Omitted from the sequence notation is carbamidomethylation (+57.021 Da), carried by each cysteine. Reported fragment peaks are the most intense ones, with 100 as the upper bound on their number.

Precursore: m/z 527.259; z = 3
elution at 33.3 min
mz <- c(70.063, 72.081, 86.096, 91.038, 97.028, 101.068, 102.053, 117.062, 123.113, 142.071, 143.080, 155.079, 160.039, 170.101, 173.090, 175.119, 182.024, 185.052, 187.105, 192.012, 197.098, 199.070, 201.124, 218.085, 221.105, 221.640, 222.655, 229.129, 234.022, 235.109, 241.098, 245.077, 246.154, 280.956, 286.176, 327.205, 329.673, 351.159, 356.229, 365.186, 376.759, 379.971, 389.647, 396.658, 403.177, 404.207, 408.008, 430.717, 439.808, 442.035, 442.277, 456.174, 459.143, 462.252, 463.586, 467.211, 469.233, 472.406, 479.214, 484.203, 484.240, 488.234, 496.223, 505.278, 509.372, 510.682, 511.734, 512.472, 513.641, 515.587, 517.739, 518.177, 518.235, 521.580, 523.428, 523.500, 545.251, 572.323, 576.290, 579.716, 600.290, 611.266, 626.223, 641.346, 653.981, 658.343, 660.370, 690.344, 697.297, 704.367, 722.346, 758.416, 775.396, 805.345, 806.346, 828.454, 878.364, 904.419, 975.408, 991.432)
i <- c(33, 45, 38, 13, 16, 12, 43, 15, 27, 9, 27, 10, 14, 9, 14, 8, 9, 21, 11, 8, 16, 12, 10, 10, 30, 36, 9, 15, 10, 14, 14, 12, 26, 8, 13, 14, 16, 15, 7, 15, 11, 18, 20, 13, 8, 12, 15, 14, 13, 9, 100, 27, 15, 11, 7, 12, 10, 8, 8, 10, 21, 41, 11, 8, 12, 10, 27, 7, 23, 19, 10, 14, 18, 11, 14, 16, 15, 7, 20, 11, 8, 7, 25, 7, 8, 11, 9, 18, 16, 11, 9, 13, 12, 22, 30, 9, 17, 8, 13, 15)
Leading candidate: EALDEHGAVSEPVAR
Estimated confidence: very likely, 90%
PTMs: none | Calculated monoisotopic mass: 1578.7638 Da | Matched intensity: 34% | Order taken from the database: L3-D4, E5-G7, A8-V9, S10-E11, P12-V13
Fragment annotation:
m/z 442.277: y4
m/z 72.081: imm V
m/z 102.053: a1
m/z 86.096: imm L/I
m/z 221.640: y4(2+)
m/z 70.063: imm P
m/z 246.154: y2
m/z 805.345: b8-18
m/z 484.240: y14(3+)
m/z 576.290: y11(2+)
m/z 690.344: y13(2+)
m/z 329.673: y6(2+)
m/z 991.432: b10-18
m/z 229.129: y2-17
m/z 173.090: a2
m/z 286.176: a3
m/z 521.580: parent-17(3+)
m/z 658.343: y6
m/z 496.223: b10-18(2+)
m/z 828.454: y8
m/z 904.419: b9-18
m/z 175.119: y1
m/z 403.177: b8-18(2+)

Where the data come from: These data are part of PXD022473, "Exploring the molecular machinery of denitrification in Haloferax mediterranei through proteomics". Source organism: Haloferax mediterranei ATCC 33500. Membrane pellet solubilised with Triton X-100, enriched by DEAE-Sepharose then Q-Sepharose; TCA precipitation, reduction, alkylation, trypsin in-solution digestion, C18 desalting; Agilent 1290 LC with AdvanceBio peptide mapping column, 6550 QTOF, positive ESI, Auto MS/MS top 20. The sample: strain: R-4 (ATCC 33500); material: membrane fraction (detergent micelles); genotype: wild type; treatment: anaerobic with 50 mM nitrate (denitrifying); time: 6 days anaerobic incubation; medium: 20% salt water with 0.5% yeast extract; extract: Triton X-100 solubilised membrane proteins; method: reversed-phase peptide LC, positive ESI QTOF, Auto MS/MS. The peptides result from digestion with trypsin. Tandem mass spectra were obtained by CID.